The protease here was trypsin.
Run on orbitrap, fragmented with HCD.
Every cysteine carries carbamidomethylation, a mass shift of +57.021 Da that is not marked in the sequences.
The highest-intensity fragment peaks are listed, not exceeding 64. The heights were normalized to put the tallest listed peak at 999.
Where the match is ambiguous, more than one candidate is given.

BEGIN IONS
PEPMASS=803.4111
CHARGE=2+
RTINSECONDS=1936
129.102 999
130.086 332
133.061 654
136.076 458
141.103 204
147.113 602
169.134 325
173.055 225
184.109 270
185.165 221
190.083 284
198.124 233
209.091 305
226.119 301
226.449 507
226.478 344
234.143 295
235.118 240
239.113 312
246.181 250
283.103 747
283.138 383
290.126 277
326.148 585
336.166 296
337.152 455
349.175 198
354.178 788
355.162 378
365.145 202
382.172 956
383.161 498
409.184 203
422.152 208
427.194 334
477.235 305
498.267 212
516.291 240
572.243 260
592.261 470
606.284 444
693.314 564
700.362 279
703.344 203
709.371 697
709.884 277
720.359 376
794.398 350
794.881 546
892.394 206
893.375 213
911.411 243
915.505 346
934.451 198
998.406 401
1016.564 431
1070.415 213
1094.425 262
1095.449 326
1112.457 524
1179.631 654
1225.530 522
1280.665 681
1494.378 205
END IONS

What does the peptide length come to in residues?
A total of 14 residues.

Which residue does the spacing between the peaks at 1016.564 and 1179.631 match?
Observed difference: 163.067. Matching residue: tyrosine (Y). Residue mass: 163.063.

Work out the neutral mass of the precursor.
1604.808 Da, the result of (m/z minus 1.00728) times 2.

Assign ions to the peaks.
129.102 -> y1-H2O, 130.086 -> y1-NH3, 136.076 -> immonium Y, 147.113 -> y1, 246.181 -> y2, 326.148 -> b3, 409.184 -> b4-H2O, 427.194 -> b4, 572.243 -> b5-H2O, 700.362 -> y12-H2O++, 709.371 -> y12++, 794.398 -> precursor-H2O++, 1016.564 -> y9, 1179.631 -> y10, 1280.665 -> y11

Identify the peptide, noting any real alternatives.
STHTYTAQIDELVK
Posterior probability: 0.99

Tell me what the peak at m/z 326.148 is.
m/z 326.148 is due to b3, that is, the first 3 residues (STH), charge 1+.